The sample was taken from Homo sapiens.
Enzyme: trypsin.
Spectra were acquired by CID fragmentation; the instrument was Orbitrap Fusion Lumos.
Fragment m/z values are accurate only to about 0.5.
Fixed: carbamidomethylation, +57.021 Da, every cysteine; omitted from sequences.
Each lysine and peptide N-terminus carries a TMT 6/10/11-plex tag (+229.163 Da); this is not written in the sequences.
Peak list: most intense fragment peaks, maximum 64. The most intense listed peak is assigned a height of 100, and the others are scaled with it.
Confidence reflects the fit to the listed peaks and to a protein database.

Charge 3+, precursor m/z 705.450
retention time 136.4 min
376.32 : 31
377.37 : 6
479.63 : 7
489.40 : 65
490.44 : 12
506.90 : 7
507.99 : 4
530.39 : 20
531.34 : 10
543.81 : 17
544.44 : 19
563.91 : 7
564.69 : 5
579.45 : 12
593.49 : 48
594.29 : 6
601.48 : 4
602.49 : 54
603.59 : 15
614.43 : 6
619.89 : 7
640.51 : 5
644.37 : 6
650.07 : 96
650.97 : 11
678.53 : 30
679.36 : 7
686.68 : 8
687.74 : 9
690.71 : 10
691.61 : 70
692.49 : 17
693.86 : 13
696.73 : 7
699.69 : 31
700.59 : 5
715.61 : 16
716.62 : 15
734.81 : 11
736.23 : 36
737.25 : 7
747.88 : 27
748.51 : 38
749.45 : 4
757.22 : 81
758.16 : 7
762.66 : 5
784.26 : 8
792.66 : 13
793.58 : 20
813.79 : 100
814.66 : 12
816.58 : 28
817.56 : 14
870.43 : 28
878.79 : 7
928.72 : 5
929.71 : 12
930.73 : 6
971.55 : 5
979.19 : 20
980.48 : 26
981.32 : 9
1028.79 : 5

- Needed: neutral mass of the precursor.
  Mass (neutral) 2113.328 Da, computed as (m/z − 1.00728) × 3.

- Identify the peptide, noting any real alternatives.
  EKPGSEVLTLLLK
Certainty: high, 99%

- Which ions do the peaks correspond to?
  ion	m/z
y1	376.32
y1 iso1	377.37
y2	489.40
y2 iso1	490.44
b6^2	543.81
y8^2	579.45
b7^2	593.49
y3	602.49
y3 iso1	603.59
b8^2	650.07
y4	715.61
b10^2	757.22
b11^2	813.79
y5	816.58
y5 iso1	817.56
y12^2	878.79
y6	929.71
y6 iso1	930.73
y7	1028.79

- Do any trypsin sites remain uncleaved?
  Missed cleavages: none.

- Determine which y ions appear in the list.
  y1, y2, y3, y4, y5, y6, y7, y8 and y12.

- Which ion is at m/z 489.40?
  m/z 489.40, ion y2, the last 2 residues (LK), charge 1+.